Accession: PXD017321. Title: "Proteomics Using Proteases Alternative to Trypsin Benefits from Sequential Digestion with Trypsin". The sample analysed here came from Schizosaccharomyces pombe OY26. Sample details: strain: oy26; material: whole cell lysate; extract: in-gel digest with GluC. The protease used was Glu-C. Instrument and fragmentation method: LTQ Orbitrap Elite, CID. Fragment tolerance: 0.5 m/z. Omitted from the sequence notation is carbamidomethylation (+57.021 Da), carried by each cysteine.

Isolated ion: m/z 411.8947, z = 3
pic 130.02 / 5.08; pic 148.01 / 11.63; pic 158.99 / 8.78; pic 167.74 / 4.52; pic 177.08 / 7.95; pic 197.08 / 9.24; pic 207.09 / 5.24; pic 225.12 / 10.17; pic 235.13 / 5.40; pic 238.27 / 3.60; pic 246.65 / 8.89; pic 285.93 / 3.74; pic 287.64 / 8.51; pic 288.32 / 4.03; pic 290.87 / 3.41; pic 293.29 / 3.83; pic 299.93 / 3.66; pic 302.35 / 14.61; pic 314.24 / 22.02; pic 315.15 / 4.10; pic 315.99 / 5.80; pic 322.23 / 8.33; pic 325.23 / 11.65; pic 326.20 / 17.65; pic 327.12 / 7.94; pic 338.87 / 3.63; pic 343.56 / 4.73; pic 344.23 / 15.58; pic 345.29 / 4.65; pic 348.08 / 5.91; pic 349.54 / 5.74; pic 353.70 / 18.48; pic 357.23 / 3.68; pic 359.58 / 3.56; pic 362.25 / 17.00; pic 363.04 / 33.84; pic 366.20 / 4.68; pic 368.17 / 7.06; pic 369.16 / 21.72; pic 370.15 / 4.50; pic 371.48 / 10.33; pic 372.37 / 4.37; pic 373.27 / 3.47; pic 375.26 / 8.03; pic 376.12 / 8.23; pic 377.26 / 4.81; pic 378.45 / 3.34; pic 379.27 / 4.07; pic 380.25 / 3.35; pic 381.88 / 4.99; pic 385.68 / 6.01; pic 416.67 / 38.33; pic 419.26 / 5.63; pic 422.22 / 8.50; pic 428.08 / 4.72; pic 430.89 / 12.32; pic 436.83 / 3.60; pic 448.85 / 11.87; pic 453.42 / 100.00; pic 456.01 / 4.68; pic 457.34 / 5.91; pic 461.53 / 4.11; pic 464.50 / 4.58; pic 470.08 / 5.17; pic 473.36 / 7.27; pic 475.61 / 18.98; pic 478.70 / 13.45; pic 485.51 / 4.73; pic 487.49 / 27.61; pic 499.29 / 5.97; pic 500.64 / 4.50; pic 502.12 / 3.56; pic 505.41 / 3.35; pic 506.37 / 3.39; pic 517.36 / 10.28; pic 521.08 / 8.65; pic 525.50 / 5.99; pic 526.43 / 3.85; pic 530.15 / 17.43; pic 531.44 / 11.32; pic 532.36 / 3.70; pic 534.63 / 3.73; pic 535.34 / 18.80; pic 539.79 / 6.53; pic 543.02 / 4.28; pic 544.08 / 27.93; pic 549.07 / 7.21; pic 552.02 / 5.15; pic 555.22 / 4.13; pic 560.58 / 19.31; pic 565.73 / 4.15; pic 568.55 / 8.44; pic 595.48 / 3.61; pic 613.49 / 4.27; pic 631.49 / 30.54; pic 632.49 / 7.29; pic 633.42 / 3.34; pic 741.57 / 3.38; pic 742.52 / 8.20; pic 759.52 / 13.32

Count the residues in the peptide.
It has 10 residues.

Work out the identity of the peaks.
148.01: y1+ +E; 631.49: y5+; 759.52: y6+ +Q; 225.12: b2+ +HS; 362.25: b3+ +H; 302.35: b5++ +LQ; 430.89: b7++ +TR; 487.49: b8++ +L; 544.08: b9++ +L; 363.04: b9+++; 632.49: y5+ 13C

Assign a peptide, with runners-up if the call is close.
{"HSHLQTRLLE": 0.99}